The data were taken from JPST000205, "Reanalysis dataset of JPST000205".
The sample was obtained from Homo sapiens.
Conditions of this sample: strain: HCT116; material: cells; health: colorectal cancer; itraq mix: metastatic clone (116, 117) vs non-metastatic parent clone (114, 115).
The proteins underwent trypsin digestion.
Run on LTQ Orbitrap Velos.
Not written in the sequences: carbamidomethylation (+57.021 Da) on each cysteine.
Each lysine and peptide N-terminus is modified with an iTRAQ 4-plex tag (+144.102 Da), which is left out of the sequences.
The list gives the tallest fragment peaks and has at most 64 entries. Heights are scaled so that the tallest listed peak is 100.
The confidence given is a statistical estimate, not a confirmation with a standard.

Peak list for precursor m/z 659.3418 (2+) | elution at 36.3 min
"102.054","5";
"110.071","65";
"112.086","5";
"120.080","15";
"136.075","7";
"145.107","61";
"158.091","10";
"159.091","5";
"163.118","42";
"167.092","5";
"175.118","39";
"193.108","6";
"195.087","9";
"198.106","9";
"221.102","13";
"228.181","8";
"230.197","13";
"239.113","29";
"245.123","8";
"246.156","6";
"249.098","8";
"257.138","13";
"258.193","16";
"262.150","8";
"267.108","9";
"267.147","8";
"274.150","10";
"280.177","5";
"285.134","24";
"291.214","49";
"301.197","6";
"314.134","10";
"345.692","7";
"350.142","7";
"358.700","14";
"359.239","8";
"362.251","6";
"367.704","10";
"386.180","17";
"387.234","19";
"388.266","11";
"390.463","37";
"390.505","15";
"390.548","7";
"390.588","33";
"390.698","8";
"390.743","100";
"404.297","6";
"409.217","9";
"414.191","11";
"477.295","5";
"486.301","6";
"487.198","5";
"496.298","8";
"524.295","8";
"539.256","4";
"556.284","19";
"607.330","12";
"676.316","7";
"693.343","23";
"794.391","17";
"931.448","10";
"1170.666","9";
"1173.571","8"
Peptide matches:
1. LEHTHFFSR (0.99)
Mods: only the fixed ones | Formula: C58[13C]3H88N17[15N]O15 | Calculated monoisotopic mass: 1316.6748 Da | Error: -4.3 ppm | Matched intensity: 41% | Bond coverage: 8 of 8 | Taxon: Homo sapiens | Residues the ladder does not order: none
Fragment assignments: E immonium = 102.054, H immonium = 110.071, R-NH3 immonium = 112.086, F immonium = 120.080, intact tag = 145.107, y1-NH3+ = 158.091, y1+ = 175.118, a1+ = 230.197, y2-NH3+ = 245.123, b1+ = 258.193, y2+ = 262.150, a2+ = 359.239, int. THF = 386.180, b2+ = 387.234, y3+ = 409.217, a3+ = 496.298, b3+ = 524.295, y4-NH3+ = 539.256, y4+ = 556.284, b4-H2O+ = 607.330, y5-NH3+ = 676.316, y5+ = 693.343, y6+ = 794.391, y7+ = 931.448